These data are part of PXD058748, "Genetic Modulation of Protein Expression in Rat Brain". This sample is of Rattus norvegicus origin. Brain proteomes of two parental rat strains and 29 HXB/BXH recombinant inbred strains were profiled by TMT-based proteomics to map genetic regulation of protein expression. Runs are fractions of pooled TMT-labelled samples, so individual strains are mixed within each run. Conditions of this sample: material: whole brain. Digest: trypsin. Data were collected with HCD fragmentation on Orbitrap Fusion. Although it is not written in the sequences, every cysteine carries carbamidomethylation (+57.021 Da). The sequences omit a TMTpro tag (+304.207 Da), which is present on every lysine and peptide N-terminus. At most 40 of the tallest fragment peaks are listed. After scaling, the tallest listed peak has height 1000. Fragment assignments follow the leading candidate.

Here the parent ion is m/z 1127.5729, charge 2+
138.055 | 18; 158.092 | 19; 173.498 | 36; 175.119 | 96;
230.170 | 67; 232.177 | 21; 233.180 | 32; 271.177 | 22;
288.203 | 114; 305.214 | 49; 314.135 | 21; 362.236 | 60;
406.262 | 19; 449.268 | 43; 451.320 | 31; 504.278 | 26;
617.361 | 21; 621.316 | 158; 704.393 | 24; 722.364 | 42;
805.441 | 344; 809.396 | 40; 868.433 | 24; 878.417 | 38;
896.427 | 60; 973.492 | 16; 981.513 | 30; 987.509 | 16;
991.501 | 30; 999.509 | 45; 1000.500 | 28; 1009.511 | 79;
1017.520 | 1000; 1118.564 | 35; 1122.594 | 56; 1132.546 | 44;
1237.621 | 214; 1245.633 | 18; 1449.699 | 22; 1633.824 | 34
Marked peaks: 158.092 is y1-NH3; 175.119 is y1; 271.177 is y2-NH3; 288.203 is y2; 305.214 is tag ion; 314.135 is internal-PDT; 362.236 is b1; 449.268 is b2; 504.278 is y4; 617.361 is y5; 621.316 is b4; 704.393 is y6; 722.364 is b5; 805.441 is y7; 809.396 is b6; 868.433 is a7; 878.417 is b7-H2O; 896.427 is b7; 981.513 is a8; 991.501 is b8-H2O; 999.509 is y9-H2O; 1000.500 is y9-NH3; 1009.511 is b8; 1017.520 is y9; 1118.564 is prec-H2O^2; 1122.594 is b9; 1132.546 is y10; 1237.621 is b10; 1245.633 is y11; 1449.699 is b12; 1633.824 is y15
Best hit: GSGDTSSLIDPDTSLSELR [very strong, 99%]
Modifications: only the fixed ones
Calculated mass: 2253.1297 Da
Mass error: +0.7 ppm
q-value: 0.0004
Organism: Rattus norvegicus
Observed mass: 2253.131 Da